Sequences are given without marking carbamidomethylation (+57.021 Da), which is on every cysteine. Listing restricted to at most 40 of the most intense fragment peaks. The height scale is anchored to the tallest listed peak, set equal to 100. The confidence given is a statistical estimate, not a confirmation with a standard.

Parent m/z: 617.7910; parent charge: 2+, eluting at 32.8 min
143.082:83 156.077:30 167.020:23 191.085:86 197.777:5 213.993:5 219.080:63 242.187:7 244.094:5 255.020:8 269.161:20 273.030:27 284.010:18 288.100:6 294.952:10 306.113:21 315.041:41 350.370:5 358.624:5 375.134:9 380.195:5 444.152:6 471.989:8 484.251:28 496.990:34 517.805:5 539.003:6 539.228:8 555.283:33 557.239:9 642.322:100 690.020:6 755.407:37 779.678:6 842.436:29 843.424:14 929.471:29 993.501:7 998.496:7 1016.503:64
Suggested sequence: SMSSSLSASQLH (0.99)
Modified residues: none; Calculated monoisotopic mass: 1233.5660 Da; Intensity explained: 62%; Organism: Homo sapiens; Order not fixed by the main ion series: S1-M2, S9-Q10
Peak assignments:
y1: 156.077
a2: 191.085
b2: 219.080
y2: 269.161
b3-H2O: 288.100
b3: 306.113
b4-H2O: 375.134
y3-NH3: 380.195
y4: 484.251
y5: 555.283
y6: 642.322
y7: 755.407
y8: 842.436
y9: 929.471
y10-H2O: 998.496
y10: 1016.503

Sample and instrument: Taxon: Homo sapiens. Fragment ions were generated by HCD.